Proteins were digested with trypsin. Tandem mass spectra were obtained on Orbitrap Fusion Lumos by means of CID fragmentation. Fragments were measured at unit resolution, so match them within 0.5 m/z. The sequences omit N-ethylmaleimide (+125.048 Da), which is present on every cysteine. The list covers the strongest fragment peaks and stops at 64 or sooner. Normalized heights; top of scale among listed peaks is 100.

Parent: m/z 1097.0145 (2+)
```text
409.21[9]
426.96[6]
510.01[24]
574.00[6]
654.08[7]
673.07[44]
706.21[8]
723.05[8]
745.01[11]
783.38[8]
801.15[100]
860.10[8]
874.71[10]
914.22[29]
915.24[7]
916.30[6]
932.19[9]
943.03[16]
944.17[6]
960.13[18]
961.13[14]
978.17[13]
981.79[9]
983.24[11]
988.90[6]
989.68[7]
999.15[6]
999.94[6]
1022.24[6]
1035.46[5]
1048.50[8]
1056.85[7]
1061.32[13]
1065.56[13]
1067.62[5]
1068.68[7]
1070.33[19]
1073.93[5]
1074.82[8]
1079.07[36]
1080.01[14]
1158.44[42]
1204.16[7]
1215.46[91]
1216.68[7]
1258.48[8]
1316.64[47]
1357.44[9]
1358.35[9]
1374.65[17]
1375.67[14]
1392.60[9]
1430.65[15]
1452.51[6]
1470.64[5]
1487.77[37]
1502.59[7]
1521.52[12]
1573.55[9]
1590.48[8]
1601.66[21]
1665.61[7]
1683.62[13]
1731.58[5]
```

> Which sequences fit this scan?
ESIDFNGNTGPFIQYTYAR
Chance of being right: 0.99

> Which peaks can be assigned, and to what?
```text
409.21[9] y3
426.96[6] b4-H2O
510.01[24] y4
574.00[6] b5-H2O
654.08[7] unknown
673.07[44] y5
706.21[8] b6
723.05[8] unknown
745.01[11] unknown
783.38[8] y6-H2O
801.15[100] y6
860.10[8] b8-NH3
874.71[10] y15 2+
914.22[29] y7
915.24[7] y7 13C
916.30[6] unknown
932.19[9] y16 2+
943.03[16] unknown
944.17[6] unknown
960.13[18] b9-H2O
961.13[14] unknown
978.17[13] b9
981.79[9] unknown
983.24[11] unknown
988.90[6] y17 2+
989.68[7] unknown
999.15[6] unknown
999.94[6] unknown
1022.24[6] unknown
1035.46[5] b10
1048.50[8] unknown
1056.85[7] unknown
1061.32[13] y8
1065.56[13] unknown
1067.62[5] unknown
1068.68[7] unknown
1070.33[19] unknown
1073.93[5] unknown
1074.82[8] unknown
1079.07[36] unknown
1080.01[14] unknown
1158.44[42] y9
1204.16[7] unknown
1215.46[91] y10
1216.68[7] unknown
1258.48[8] unknown
1316.64[47] y11
1357.44[9] unknown
1358.35[9] unknown
1374.65[17] b13-H2O
1375.67[14] b13-H2O 13C
1392.60[9] b13
1430.65[15] y12
1452.51[6] unknown
1470.64[5] y13-NH3
1487.77[37] y13
1502.59[7] b14-H2O
1521.52[12] unknown
1573.55[9] unknown
1590.48[8] unknown
1601.66[21] y14
1665.61[7] b15-H2O
1683.62[13] b15
1731.58[5] y15-NH3
```